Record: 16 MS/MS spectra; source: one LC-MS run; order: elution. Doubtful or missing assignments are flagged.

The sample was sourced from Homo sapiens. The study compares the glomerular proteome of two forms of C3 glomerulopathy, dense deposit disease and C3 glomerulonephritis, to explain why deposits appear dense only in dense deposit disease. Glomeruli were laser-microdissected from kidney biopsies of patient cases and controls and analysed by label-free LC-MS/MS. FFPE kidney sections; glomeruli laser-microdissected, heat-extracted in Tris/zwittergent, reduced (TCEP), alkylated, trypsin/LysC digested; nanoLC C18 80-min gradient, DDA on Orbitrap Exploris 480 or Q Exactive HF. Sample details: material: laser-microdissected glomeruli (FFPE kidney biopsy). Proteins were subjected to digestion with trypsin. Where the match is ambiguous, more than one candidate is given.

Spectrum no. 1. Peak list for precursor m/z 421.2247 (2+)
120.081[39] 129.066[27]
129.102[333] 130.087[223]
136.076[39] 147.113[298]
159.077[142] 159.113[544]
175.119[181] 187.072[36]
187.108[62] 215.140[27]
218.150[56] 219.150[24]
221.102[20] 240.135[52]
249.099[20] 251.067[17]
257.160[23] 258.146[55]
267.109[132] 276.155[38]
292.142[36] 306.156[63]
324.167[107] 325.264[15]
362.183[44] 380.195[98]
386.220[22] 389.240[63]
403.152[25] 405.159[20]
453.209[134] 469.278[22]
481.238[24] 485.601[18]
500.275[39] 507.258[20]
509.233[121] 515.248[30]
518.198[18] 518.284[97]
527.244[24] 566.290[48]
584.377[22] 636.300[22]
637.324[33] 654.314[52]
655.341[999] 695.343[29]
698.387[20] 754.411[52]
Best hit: SVHELEK (99%)
Calculated mass: 840.4341 Da
Explained intensity: 77%
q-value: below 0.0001
Peak identities:
| m/z | ion |
|---|---|
| 655.34 | y5 |
| 159.11 | a2 |
| 129.10 | y1-H2O |
| 147.11 | y1 |
| 130.09 | y1-NH3 |
| 453.21 | b4 |
| 267.11 | int(HE) |
| 509.23 | int(HELE) |
| 324.17 | b3 |
| 380.20 | int(HEL) |
| 518.28 | y4 |
| 306.16 | b3-H2O |
| 389.24 | y3 |
| 187.11 | b2 |
| 258.15 | y2-H2O |
| 754.41 | y6 |
| 566.29 | b5 |
| 362.18 | int(HEL-H2O) |
| 500.28 | y4-H2O |
| 276.16 | y2 |
| 637.32 | y5-H2O |
| 695.34 | b6 |
| 249.10 | int(HE-H2O) |

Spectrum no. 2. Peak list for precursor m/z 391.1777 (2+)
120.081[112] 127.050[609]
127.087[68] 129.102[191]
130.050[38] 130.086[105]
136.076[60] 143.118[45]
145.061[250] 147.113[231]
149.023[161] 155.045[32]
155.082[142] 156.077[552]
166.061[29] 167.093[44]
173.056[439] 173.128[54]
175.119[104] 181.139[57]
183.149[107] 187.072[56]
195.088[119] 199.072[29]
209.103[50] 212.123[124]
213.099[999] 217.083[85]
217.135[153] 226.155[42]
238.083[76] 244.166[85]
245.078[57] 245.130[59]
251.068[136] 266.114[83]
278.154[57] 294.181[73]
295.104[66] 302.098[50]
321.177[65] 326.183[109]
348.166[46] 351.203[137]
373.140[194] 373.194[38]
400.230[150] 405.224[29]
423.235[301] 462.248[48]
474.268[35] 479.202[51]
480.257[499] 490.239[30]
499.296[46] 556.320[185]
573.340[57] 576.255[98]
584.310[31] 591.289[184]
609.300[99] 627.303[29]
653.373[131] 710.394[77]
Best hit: EGDGTFR (75%)
Peak identities:
| m/z | ion |
|---|---|
| 480.26 | y4 |
| 423.24 | y3 |
| 120.08 | immonium F |
| 175.12 | y1 |
| 187.07 | b2 |
| 302.10 | b3 |
| 462.25 | y4-H2O |
| 405.22 | y3-H2O |

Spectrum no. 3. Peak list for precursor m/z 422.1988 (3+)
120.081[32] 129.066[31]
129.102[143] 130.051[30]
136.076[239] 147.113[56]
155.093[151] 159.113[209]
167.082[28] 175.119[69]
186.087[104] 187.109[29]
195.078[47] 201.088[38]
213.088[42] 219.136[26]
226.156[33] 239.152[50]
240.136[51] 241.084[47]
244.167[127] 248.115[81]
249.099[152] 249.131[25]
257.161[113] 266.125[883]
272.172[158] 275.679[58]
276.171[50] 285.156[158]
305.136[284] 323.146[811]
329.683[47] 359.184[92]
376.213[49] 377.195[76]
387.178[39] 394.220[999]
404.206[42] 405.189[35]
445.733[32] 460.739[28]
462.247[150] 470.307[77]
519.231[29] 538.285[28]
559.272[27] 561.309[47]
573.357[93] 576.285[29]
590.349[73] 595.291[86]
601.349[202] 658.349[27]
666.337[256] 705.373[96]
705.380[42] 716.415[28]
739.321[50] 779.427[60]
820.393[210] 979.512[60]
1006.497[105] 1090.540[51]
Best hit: EESVDDKWTR (90%)
Calculated mass: 1263.5731 Da
Explained intensity: 11%
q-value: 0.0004
Peak identities:
| m/z | ion |
|---|---|
| 820.39 | y6 |
| 462.25 | y3 |
| 1006.50 | y8 |
| 705.37 | y5 |
| 590.35 | y4 |
| 175.12 | y1 |
| 276.17 | y2 |
| 241.08 | b2-H2O |
| 559.27 | y9-H2O^2+ |

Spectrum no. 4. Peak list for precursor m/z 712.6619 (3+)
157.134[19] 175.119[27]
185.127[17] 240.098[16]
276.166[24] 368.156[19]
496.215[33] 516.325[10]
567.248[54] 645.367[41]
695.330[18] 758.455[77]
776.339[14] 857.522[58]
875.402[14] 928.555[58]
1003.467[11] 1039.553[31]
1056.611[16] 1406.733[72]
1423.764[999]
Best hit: LASAEM(ox)QGSELQVTM(ox)HDTR (90%)
Calculated mass: 2134.9623 Da
Explained intensity: 9%
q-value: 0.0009
Peak identities:
| m/z | ion |
|---|---|
| 175.12 | y1 |
| 276.17 | y2 |
| 157.13 | a2 |
| 695.33 | y12^2+ |
| 185.13 | b2 |
| 875.40 | y7 |
| 776.34 | y6 |
| 1003.47 | y8 |

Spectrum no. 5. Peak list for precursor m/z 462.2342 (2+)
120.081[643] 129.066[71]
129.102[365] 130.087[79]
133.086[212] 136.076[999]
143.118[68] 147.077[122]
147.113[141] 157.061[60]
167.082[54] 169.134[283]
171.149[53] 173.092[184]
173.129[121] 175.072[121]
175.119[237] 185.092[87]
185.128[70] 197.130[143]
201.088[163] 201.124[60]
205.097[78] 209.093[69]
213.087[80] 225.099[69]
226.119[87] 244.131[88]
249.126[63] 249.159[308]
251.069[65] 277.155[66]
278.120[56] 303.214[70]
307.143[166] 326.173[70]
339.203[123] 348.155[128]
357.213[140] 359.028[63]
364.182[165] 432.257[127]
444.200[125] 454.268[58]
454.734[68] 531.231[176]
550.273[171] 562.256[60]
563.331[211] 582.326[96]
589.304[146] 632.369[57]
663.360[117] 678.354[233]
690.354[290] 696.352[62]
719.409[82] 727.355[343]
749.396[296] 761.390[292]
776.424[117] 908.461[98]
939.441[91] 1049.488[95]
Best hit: SSADFLQR (70%)
Peak identities:
| m/z | ion |
|---|---|
| 120.08 | immonium F |
| 749.40 | y6 |
| 175.12 | y1 |
| 678.35 | y5 |
| 563.33 | y4 |
| 147.08 | a2 |
| 175.07 | b2 |
| 157.06 | b2-H2O |

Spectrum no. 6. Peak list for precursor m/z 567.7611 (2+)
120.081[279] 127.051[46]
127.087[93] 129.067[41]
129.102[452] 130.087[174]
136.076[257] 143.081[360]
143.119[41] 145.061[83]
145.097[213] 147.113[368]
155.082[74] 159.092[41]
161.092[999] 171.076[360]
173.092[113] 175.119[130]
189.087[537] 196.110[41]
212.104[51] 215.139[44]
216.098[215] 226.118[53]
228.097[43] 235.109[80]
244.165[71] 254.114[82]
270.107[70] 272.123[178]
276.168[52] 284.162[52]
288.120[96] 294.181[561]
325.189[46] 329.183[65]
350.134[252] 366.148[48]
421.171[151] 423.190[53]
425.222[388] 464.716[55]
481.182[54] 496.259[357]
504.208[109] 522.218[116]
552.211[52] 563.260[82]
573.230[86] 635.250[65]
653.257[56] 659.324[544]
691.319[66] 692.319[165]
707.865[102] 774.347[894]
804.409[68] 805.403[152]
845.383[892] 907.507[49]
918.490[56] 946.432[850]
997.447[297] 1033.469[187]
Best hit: TSTADYAMFK (99%)
Calculated mass: 1133.5063 Da
Explained intensity: 75%
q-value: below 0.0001
Peak identities:
| m/z | ion |
|---|---|
| 161.09 | a2 |
| 774.35 | y6 |
| 845.38 | y7 |
| 946.43 | y8 |
| 294.18 | y2 |
| 659.32 | y5 |
| 189.09 | b2 |
| 129.10 | y1-H2O |
| 425.22 | y3 |
| 147.11 | y1 |
| 171.08 | b2-H2O |
| 496.26 | y4 |
| 120.08 | immonium F |
| 136.08 | immonium Y |
| 350.13 | int(ADY) |
| 145.10 | int(TA-CO) |
| 1033.47 | y9 |
| 272.12 | b3-H2O |
| 130.09 | y1-NH3 |
| 421.17 | int(ADYA) |
| 173.09 | int(TA) |
| 288.12 | int(TAD) |
| 235.11 | int(YA) |
| 155.08 | int(TA-H2O) |
| 270.11 | int(TAD-H2O) |
| 464.72 | y8-H2O^2+ |
| 276.17 | y2-H2O |
| 366.15 | int(YAM) |

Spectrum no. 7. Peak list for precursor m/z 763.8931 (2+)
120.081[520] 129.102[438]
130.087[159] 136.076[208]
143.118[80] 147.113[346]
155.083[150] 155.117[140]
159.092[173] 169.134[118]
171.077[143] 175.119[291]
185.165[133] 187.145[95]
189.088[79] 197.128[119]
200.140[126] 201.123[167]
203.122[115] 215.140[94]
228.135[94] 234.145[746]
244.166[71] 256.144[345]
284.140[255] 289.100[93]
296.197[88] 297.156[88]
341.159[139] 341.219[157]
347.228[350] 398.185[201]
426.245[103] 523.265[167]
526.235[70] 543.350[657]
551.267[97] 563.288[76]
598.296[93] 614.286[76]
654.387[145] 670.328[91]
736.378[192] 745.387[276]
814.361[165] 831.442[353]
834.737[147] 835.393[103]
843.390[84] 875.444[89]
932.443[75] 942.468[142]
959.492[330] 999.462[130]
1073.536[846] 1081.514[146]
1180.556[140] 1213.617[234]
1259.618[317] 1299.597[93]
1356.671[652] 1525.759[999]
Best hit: LGPWNQC(cam)QPVISK (99%)
Calculated mass: 1525.7711 Da
Explained intensity: 56%
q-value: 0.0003
Peak identities:
| m/z | ion |
|---|---|
| 1073.54 | y9 |
| 234.15 | y2 |
| 543.35 | y5 |
| 1356.67 | y11 |
| 129.10 | y1-H2O |
| 831.44 | y7 |
| 347.23 | y3 |
| 147.11 | y1 |
| 256.14 | int(PW-CO) |
| 959.49 | y8 |
| 1259.62 | y10 |
| 284.14 | int(PW) |
| 398.19 | int(PWN) |
| 159.09 | immonium W |
| 201.12 | int(IS) |
| 130.09 | y1-NH3 |
| 155.08 | int(GP) |
| 654.39 | y6-NH3 |
| 942.47 | y8-NH3 |
| 1180.56 | b10 |
| 341.16 | int(GPW) |
| 197.13 | int(PV) |
| 169.13 | int(PV-CO) |
| 670.33 | y11-NH3^2+ |
| 143.12 | a2 |

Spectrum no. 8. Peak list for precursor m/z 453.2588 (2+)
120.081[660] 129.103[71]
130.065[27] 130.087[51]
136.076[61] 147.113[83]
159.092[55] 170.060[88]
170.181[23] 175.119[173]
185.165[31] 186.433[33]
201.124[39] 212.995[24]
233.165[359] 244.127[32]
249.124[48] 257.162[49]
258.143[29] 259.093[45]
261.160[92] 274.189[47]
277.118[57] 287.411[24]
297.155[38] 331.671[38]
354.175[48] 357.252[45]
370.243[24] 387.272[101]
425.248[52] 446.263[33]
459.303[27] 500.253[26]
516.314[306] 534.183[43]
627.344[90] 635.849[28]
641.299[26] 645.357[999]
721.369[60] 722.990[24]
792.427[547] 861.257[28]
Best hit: LFEELVR (98%)
Calculated mass: 904.5018 Da
Explained intensity: 75%
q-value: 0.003
Peak identities:
| m/z | ion |
|---|---|
| 645.36 | y5 |
| 120.08 | immonium F |
| 792.43 | y6 |
| 233.17 | a2 |
| 516.31 | y4 |
| 175.12 | y1 |
| 387.27 | y3 |
| 261.16 | b2 |
| 627.34 | y5-H2O |
| 277.12 | int(FE) |
| 257.16 | y2-NH3 |
| 249.12 | int(FE-CO) |
| 274.19 | y2 |
| 259.09 | int(EE) |
| 370.24 | y3-NH3 |

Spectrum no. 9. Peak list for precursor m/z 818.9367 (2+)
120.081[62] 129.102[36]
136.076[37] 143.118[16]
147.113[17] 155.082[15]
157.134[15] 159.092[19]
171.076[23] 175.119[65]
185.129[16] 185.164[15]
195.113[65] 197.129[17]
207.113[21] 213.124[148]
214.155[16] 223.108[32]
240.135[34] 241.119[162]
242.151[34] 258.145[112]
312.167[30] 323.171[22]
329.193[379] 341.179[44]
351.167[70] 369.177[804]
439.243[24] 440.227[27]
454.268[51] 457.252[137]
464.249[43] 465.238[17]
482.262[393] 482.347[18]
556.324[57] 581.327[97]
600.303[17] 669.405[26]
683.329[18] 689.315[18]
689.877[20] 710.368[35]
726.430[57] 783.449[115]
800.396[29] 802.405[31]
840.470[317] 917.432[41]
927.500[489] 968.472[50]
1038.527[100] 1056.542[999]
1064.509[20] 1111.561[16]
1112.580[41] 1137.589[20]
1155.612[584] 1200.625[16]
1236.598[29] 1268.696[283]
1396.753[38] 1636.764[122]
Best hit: (pyro)-QKELVESSIAHEKR (70%)
Peak identities:
| m/z | ion |
|---|---|
| 1056.54 | y9 |
| 369.18 | b3 |
| 1155.61 | y10 |
| 927.50 | y8 |
| 482.26 | b4 |
| 840.47 | y7 |
| 1268.70 | y11 |
| 258.15 | int(KE) |
| 1038.53 | y9-H2O |
| 581.33 | b5 |
| 351.17 | b3-H2O |
| 175.12 | y1 |
| 454.27 | a4 |
| 341.18 | a3 |
| 464.25 | y8^2+ |
| 710.37 | b6 |
| 240.14 | b2 |
| 223.11 | b2-NH3 |
| 465.24 | b4-NH3 |
| 185.13 | int(IA) |
| 157.13 | int(IA-CO) |

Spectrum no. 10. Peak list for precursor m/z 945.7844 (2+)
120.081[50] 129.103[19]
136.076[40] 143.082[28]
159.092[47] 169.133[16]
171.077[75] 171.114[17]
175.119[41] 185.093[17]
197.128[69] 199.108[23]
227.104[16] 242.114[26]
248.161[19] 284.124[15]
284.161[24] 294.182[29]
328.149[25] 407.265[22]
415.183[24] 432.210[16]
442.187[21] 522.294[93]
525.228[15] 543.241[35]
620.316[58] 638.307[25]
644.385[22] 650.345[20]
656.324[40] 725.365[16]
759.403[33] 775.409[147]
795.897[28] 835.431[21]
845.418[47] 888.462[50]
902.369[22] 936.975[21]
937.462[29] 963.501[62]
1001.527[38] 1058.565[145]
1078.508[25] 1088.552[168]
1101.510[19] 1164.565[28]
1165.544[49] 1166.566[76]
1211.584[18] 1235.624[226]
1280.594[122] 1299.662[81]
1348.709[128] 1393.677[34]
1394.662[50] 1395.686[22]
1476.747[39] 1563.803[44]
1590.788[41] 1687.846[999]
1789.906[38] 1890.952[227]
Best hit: no confident match

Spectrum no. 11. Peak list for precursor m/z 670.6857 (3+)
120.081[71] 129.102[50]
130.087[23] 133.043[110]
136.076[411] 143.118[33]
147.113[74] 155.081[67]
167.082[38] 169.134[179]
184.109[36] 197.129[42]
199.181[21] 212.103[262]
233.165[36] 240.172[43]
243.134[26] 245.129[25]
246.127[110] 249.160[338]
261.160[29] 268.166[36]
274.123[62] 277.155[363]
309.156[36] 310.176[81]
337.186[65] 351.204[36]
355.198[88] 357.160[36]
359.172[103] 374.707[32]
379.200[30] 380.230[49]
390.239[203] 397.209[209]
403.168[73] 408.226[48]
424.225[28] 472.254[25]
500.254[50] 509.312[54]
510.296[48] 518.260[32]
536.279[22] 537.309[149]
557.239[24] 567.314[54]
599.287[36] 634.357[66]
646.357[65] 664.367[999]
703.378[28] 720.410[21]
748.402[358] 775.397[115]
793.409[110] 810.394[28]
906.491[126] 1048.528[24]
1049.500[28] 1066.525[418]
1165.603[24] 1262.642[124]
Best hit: YLIFPNPVC(cam)LEPGISYK (99%)
Calculated mass: 2009.0332 Da
Explained intensity: 91%
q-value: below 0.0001
Peak identities:
| m/z | ion |
|---|---|
| 664.37 | y6 |
| 1066.53 | y9 |
| 136.08 | immonium Y |
| 277.16 | b2 |
| 748.40 | b6 |
| 249.16 | a2 |
| 212.10 | int(PN) |
| 397.21 | y3 |
| 390.24 | b3 |
| 169.13 | int(PV-CO) |
| 537.31 | b4 |
| 906.49 | y8 |
| 1262.64 | y11 |
| 775.40 | y7-H2O |
| 793.41 | y7 |
| 133.04 | immonium C(cam) |
| 246.13 | int(C(cam)L-CO) |
| 359.17 | int(FPN) |
| 355.20 | int(PGIS) |
| 310.18 | y2 |
| 147.11 | y1 |
| 120.08 | immonium F |
| 155.08 | int(PG) |
| 634.36 | b5 |
| 646.36 | y6-H2O |
| 274.12 | int(C(cam)L) |
| 567.31 | y5 |
| 509.31 | a4 |
| 129.10 | y1-H2O |
| 408.23 | int(PNPV) |
| 510.30 | y4 |
| 197.13 | int(PV) |
| 233.17 | int(IF-CO) |
| 309.16 | int(PNP) |
| 599.29 | int(PVC(cam)LE) |
| 268.17 | int(PGI) |
| 184.11 | int(PN-CO) |
| 357.16 | int(PVC(cam)) |
| 518.26 | int(PGISY) |
| 379.20 | y3-H2O |
| 261.16 | int(IF) |
| 1049.50 | y9-NH3 |
| 243.13 | int(LE) |
| 245.13 | int(FP) |
| 472.25 | int(IFPN) |
| 1165.60 | y10 |
| 130.09 | y1-NH3 |
| 720.41 | a6 |

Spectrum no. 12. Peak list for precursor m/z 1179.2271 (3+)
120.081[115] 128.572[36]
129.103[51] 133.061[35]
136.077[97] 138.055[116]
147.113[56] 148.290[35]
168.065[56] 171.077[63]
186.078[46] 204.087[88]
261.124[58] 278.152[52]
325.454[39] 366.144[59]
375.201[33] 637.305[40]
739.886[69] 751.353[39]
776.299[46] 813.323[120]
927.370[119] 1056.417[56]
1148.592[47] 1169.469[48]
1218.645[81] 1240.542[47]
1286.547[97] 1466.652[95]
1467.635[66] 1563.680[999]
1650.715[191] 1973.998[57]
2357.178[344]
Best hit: IGFGAFVDKPVSPYMYISPPEALENPC(cam)YDMK (90%)
Calculated mass: 3534.6550 Da
Explained intensity: 64%
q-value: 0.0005
Peak identities:
| m/z | ion |
|---|---|
| 1563.68 | y13 |
| 1650.72 | y14 |
| 813.32 | y6 |
| 927.37 | y7 |
| 120.08 | immonium F |
| 136.08 | immonium Y |
| 1466.65 | y12 |
| 1218.65 | b12 |
| 739.89 | b14^2+ |
| 261.12 | y2-NH3 |
| 147.11 | y1 |
| 1056.42 | y8 |
| 278.15 | y2 |
| 129.10 | y1-H2O |
| 1240.54 | y10 |
| 1148.59 | b21^2+ |
| 375.20 | b4 |

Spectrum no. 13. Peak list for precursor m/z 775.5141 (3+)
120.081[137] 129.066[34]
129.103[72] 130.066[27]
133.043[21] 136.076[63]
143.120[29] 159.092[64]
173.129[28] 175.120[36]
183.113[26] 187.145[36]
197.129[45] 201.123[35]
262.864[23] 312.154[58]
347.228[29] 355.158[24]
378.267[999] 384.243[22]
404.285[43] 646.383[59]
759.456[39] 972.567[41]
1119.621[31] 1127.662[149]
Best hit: unassigned

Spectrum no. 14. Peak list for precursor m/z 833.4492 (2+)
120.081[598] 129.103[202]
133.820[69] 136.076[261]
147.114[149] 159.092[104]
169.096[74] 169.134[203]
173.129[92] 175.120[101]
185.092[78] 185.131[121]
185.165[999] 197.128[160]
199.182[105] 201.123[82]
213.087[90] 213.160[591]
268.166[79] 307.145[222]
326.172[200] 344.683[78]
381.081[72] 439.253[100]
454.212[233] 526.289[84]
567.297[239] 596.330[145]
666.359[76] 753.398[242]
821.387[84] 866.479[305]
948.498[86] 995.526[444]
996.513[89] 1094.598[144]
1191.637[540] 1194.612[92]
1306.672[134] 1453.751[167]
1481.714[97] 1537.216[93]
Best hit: LVFDPVELSVLFC(cam)K (99%)
Calculated mass: 1664.8848 Da
Explained intensity: 80%
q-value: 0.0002
Peak identities:
| m/z | ion |
|---|---|
| 185.17 | a2 |
| 120.08 | immonium F |
| 213.16 | b2 |
| 1191.64 | y10 |
| 995.53 | y8 |
| 866.48 | y7 |
| 753.40 | y6 |
| 567.30 | y4 |
| 454.21 | y3 |
| 307.15 | y2 |
| 169.13 | int(PV-CO) |
| 129.10 | y1-H2O |
| 326.17 | int(PVE) |
| 1453.75 | y12 |
| 197.13 | int(PV) |
| 147.11 | y1 |
| 596.33 | y10^2+ |
| 1094.60 | y9 |
| 1306.67 | y11 |
| 439.25 | int(PVEL) |
| 173.13 | int(LS-CO) |
| 213.09 | int(DP) |
| 526.29 | int(PVELS) |
| 201.12 | int(LS) |
| 185.09 | int(DP-CO) |
| 666.36 | y5 |

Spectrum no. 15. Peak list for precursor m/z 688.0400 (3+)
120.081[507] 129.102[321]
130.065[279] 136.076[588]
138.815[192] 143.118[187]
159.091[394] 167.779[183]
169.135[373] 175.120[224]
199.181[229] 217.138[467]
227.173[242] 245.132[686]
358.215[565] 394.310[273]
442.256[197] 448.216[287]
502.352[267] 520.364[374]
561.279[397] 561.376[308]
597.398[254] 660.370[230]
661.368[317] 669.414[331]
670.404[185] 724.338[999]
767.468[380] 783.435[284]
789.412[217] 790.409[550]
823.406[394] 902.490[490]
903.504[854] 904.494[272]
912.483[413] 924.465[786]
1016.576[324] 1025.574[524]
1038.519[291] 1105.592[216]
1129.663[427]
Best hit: LPPQYALELLTVYAWER (98%)
Calculated mass: 2061.0935 Da
Explained intensity: 31%
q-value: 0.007
Peak identities:
| m/z | ion |
|---|---|
| 724.34 | y5 |
| 924.47 | y7 |
| 136.08 | immonium Y |
| 1025.57 | b9 |
| 912.48 | b8 |
| 561.28 | y4 |
| 823.41 | y6 |
| 159.09 | immonium W |
| 783.44 | b7 |
| 175.12 | y1 |
Likely co-fragmented peptide: LMLLLEVISGER/2 at m/z 686.90, with b2 245.13, b3 358.22, y4 448.22, y6 660.37, y7 789.41, y8 902.49

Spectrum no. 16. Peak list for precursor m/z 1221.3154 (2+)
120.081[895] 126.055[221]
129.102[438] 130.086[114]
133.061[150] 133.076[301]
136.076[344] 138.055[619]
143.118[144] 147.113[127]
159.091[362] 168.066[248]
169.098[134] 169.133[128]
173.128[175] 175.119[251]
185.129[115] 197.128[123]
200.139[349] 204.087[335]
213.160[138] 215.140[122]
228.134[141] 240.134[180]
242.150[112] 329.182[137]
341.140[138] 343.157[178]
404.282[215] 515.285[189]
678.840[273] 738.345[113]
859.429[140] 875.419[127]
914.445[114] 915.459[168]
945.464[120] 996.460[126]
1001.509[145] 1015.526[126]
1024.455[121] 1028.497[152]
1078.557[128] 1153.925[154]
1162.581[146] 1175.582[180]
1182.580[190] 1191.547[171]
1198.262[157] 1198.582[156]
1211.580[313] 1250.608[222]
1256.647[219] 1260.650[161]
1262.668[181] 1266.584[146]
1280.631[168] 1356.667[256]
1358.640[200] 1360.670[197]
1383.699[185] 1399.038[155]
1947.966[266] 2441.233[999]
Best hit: unidentified